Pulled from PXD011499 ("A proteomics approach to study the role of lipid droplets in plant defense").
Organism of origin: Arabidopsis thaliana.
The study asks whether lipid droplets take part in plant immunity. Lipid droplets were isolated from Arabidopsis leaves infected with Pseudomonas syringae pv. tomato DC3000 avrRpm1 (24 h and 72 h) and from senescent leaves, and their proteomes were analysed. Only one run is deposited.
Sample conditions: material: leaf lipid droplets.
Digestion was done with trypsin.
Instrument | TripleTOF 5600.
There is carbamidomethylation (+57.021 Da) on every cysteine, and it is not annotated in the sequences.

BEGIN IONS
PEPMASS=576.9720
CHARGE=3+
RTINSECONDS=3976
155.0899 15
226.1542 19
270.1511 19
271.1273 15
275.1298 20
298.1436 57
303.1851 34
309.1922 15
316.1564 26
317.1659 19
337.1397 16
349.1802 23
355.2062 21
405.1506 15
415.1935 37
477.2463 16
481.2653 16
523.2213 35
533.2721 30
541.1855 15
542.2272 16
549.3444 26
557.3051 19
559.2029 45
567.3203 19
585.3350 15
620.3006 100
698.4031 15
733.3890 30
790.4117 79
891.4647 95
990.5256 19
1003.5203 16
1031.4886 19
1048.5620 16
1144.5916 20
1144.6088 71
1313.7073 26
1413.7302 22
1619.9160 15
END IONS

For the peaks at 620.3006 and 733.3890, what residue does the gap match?
The gap comes to 113.0884. The residue that fits is leucine or isoleucine (L/I), residue mass 113.0841.

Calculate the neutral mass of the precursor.
1727.894 Da, obtained as 3 × (m/z − 1.00728).

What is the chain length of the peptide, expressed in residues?
Residues: 17.

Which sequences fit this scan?
DSIVGLPGVTGLSTEQR
Probability correct: 99%

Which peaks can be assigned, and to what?
303.1851 y2 +QR, 533.2721 y4 +TE, 620.3006 y5 +S, 733.3890 y6 +L, 790.4117 y7 +G, 891.4647 y8 +T, 990.5256 y9 +V, 1144.5916 y11 +PG, 316.1564 b3 +DSI, 585.3350 b6 +VGL, 415.1935 y3-NH3, 298.1436 b3-H2O, 567.3203 b6-H2O